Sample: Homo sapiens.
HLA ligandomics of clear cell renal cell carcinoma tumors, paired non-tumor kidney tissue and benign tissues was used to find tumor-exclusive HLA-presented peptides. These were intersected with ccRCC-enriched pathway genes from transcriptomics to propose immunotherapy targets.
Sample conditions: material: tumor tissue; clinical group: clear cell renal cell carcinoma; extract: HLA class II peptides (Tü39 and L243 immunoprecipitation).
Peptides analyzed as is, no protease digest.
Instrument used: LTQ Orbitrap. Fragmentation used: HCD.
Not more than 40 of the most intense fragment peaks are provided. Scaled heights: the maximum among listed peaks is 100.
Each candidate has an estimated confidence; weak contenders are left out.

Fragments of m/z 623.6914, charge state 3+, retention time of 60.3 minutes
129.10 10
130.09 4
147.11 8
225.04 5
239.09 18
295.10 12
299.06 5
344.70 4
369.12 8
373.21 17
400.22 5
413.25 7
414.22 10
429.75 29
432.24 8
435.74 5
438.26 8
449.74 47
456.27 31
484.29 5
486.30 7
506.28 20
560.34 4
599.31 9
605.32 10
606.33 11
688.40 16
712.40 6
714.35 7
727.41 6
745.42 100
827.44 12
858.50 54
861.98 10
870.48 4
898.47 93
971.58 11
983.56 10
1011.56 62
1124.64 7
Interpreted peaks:
147.11,y1
432.24,y4
560.34,y5
688.40,y7
344.70,y7 2+
745.42,y8
373.21,y8 2+
858.50,y9
429.75,y9 2+
971.58,y10
486.30,y10 2+
714.35,b6
827.44,b7
414.22,b7 2+
898.47,b8
449.74,b8 2+
1011.56,b9
506.28,b9 2+
1124.64,b10
861.98,b17 2+
129.10,y1-H2O
130.09,y1-NH3
727.41,y8-H2O
870.48,a8
983.56,a9
Rank 1: SPERPFLAILGGAKVADK, very high, 99%
Formula: C85H141N23O24
Monoisotopic mass: 1868.0520 Da
Error: +0.2 ppm
Share of listed intensity explained: 79%
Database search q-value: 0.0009
Protein: Phosphoglycerate kinase 1 (PGK1, P00558)
Residues: 203-220
Organism: Homo sapiens